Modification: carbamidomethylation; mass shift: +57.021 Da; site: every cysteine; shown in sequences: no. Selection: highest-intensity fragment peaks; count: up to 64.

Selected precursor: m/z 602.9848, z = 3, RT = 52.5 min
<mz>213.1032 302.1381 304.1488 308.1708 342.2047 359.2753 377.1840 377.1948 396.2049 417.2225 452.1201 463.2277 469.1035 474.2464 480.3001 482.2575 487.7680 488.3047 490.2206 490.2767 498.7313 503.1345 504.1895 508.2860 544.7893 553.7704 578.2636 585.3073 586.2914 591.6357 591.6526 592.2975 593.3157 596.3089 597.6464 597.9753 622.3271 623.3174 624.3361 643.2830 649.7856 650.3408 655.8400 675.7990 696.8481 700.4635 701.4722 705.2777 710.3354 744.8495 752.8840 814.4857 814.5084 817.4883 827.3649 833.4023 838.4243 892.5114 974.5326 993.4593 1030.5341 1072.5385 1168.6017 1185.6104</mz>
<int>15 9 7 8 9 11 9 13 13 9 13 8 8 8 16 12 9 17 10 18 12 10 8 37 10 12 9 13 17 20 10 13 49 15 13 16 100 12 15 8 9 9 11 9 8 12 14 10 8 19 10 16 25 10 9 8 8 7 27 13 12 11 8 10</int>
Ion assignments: {"488.3047": "y4", "700.4635": "y6", "814.5084": "y7", "974.5326": "y8", "487.7680": "y8(2+)", "544.7893": "y9(2+)", "1185.6104": "y10", "593.3157": "y10(2+)", "650.3408": "y11(2+)", "308.1708": "b3", "508.2860": "b5", "622.3271": "b6", "417.2225": "b8(2+)", "993.4593": "b9", "1168.6017": "y10-17", "377.1948": "b4-18", "490.2767": "b5-18"}
Peptide call: HIGSINPNCNVLEVIK 99%
Monoisotopic mass: 1805.9458 Da | Backbone bonds with an ion: 8 of 15 | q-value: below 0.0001 | Observed mass: 1805.933 Da

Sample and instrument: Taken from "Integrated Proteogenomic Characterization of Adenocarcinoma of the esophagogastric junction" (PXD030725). The biological source of the sample is Homo sapiens. Experimental condition: material: esophagogastric junction tissue. Proteins were proteolysed with trypsin. Which instrument? autoflex.